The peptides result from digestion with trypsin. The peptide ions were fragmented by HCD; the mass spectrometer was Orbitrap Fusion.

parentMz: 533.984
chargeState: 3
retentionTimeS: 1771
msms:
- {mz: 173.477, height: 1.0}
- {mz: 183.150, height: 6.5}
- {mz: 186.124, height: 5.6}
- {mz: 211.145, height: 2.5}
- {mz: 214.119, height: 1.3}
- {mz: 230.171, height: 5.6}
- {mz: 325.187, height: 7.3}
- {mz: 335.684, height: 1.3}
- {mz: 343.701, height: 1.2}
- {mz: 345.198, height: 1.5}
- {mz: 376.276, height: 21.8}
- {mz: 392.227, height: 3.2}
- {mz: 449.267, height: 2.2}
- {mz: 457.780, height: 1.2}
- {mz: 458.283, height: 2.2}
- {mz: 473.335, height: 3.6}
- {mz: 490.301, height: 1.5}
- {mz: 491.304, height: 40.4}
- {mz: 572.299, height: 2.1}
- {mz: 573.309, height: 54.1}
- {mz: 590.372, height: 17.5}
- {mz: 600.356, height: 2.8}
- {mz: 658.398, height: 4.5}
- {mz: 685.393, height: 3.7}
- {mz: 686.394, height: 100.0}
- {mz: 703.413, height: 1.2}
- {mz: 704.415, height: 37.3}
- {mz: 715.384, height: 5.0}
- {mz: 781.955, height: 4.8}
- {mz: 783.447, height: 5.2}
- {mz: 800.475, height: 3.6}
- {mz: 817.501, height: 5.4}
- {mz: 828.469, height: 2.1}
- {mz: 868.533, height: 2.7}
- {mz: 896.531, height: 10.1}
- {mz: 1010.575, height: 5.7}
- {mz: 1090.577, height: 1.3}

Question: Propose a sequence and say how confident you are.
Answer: {"[+229.1629]-DLDLPINVDK[+229.1629]": 0.99}

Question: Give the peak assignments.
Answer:
183.15,int. LP-CO
186.12,int. NV-CO
211.15,int. LP
214.12,int. NV
230.17,intact tag
325.19,int. PIN
345.20,b1
376.28,y1
449.27,y6-NH3^2
457.78,y6^2
458.28,b2
491.30,y2
573.31,b3
590.37,y3
658.40,a4
686.39,b4
704.42,y4
783.45,b5
800.48,y5-NH3
817.50,y5
868.53,a6
896.53,b6
1010.58,b7